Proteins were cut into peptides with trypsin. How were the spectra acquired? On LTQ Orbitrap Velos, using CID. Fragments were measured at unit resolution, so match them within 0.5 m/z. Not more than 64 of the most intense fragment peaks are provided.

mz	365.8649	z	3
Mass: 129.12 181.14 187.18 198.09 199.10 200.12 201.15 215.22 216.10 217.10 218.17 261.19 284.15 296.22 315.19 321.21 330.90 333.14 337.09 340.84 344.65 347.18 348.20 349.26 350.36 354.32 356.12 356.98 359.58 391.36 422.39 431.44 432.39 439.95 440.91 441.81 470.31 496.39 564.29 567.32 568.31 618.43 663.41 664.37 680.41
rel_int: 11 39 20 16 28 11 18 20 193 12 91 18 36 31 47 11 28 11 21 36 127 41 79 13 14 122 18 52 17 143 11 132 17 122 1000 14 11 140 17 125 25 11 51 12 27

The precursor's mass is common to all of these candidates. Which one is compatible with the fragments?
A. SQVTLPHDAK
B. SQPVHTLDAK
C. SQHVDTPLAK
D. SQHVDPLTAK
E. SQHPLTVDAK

Select A (SQVTLPHDAK). Matching b and y ions: 12 for A, 5 for B, 7 for C, 10 for D and 8 for E.

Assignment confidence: 99%
Peak labels: y2 +AK at 218.17, y5 +PHD at 567.32, y5^2 at 284.15, y6 +L at 680.41, y6^2 at 340.84, y7^2 +T at 391.36, y8^2 +V at 440.91, b2 +SQ at 216.10, b8^2 at 439.95, y6-17 at 663.41, b2-17 at 199.10, y5 13C at 568.31, y6-17 13C at 664.37